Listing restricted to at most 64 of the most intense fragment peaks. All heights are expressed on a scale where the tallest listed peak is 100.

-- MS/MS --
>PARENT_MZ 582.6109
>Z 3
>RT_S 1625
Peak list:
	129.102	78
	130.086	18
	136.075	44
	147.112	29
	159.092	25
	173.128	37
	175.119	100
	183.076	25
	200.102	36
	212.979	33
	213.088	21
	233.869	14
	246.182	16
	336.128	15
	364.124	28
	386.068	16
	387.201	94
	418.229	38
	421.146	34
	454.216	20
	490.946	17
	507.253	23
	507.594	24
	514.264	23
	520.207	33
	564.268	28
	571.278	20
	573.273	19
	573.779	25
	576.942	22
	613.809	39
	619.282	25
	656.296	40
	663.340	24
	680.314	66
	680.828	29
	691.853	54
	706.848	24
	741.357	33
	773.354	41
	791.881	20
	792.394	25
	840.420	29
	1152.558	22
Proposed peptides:
1. (pyro)-QDHGVVVSGPREDPDR, 90%
Modified residues: cyclisation to pyroglutamate on the N-terminus
Monoisotopic mass: 1744.8129 Da
Bond coverage: 6 of 15
Source protein: Cadherin-16 (CDH16, Q5E9G7)
Organism: Bos taurus
Precursor neutral mass: 1744.811 Da
Residues the ladder does not order: Q1-H3, V7-D13, P14-D15
Labelled peaks:
175.119  y1
336.128  a3
364.124  b3
387.201  y3
421.146  b4
564.268  y10 2+
576.942  precursor-NH3 3+
613.809  y11 2+
619.282  b6
663.340  y12 2+
680.314  b13 2+
691.853  y13 2+

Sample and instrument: The sample originates from Bos taurus. Recorded for this sample: strain: German Holstein; material: kidney cortex and medulla; medium: total mixed ration, 15% crude protein. Digestion enzyme: trypsin. Data acquired on Q Exactive HF.